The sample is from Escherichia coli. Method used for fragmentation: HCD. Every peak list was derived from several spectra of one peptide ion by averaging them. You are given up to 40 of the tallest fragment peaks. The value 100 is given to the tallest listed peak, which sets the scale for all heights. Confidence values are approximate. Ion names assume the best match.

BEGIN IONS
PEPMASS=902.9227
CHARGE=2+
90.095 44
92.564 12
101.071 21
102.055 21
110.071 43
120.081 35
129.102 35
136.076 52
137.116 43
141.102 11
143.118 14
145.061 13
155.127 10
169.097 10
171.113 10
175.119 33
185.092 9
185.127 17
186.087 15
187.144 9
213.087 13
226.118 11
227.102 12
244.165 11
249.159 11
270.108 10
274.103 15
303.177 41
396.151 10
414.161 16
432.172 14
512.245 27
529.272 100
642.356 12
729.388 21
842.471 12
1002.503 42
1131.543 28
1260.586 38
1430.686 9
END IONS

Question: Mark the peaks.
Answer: 175.119 is y1, 303.177 is y2, 529.272 is y4, 642.356 is y5, 729.388 is y6, 842.471 is y7, 1002.503 is y9, 1131.543 is y10, 1260.586 is y11, 1430.686 is y13, 145.061 is b2, 274.103 is b3, 432.172 is b5, 512.245 is y4-17, 414.161 is b5-18, 143.118 is internal GI-28, 171.113 is internal GI, 227.102 is internal PE, 101.071 is Imm-Q, 102.055 is Imm-E

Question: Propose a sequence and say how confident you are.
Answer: SGETGIEEGCLSIPEQR (prob. 0.99)

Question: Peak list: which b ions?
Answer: b2, b3 and b5.

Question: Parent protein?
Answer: Peptide deformylase (def, P0A6K3), residues 82 to 98.